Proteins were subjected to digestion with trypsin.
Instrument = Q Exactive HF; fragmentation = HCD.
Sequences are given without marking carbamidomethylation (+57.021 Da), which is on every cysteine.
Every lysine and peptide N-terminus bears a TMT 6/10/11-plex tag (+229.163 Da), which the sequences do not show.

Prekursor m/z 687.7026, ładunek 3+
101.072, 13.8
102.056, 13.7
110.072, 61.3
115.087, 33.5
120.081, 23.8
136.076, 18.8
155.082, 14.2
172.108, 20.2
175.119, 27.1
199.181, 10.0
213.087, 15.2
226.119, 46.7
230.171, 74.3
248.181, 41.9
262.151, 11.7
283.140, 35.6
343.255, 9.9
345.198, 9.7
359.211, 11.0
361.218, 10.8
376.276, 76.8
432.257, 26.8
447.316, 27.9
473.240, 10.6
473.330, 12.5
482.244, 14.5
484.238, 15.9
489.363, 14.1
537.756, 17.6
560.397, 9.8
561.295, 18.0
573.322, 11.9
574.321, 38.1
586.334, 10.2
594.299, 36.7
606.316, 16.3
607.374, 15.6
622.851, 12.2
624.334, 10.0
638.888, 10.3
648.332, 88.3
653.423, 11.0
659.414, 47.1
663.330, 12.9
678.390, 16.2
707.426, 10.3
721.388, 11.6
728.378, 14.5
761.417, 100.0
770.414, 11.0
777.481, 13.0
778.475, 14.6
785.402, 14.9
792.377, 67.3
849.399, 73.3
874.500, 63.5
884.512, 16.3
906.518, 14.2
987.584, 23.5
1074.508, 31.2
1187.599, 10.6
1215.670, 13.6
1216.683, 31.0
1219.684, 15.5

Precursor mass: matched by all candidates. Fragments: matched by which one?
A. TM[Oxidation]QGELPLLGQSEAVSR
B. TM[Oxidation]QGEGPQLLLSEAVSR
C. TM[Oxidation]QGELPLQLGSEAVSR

B fits best. b and y ion matches: 9 for A, 15 for B and 9 for C.

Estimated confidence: high
What each peak is:
y1	175.119
y2	262.151
y3	361.218
y4	432.257
y5	561.295
y6	648.332
y7	761.417
y8	874.500
y9	987.584
b3	606.316
b4	663.330
b5	792.377
b6	849.399
b8	1074.508
b9	1187.599
y3-H2O^2	172.108
b5-CH4SO	728.378
b6-CH4SO	785.402
int. GPQ	283.140
Imm-Q	101.072
Imm-E	102.056
tag ion	230.171